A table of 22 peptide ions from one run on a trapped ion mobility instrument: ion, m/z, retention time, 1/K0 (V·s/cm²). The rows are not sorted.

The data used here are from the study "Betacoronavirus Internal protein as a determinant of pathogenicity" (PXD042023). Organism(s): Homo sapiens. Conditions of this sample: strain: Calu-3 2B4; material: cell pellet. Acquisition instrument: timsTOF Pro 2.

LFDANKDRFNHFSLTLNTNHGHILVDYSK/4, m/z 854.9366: 38.0 min, 1/K0 1.067
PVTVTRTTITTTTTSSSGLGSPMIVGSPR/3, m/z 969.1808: 37.5 min, 1/K0 1.220
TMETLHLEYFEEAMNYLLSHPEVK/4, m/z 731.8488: 54.1 min, 1/K0 0.998
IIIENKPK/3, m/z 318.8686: 12.1 min, 1/K0 0.693
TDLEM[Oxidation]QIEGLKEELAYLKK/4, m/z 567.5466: 46.5 min, 1/K0 0.828
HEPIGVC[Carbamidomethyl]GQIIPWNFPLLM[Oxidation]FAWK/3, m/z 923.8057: 56.6 min, 1/K0 1.022
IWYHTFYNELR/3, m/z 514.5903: 37.1 min, 1/K0 0.851
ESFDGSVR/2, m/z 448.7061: 15.3 min, 1/K0 0.784
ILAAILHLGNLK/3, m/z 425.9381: 42.0 min, 1/K0 0.803
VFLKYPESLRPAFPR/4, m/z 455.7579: 37.4 min, 1/K0 0.851
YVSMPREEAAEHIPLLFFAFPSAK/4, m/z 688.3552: 42.5 min, 1/K0 0.943
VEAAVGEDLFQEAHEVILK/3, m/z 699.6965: 46.1 min, 1/K0 0.945
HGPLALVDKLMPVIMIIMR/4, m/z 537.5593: 56.9 min, 1/K0 0.853
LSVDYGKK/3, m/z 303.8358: 12.5 min, 1/K0 0.678
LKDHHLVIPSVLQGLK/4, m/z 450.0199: 35.7 min, 1/K0 0.796
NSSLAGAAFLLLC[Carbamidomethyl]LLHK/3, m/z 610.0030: 55.4 min, 1/K0 0.933
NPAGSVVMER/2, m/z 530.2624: 17.9 min, 1/K0 0.846
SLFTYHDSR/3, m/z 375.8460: 19.9 min, 1/K0 0.755
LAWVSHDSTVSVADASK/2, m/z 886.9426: 29.6 min, 1/K0 1.139
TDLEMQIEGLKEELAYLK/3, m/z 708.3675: 50.7 min, 1/K0 0.976
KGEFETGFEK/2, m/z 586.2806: 18.1 min, 1/K0 0.883
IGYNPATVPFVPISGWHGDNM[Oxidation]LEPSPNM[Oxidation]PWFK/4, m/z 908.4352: 50.7 min, 1/K0 1.117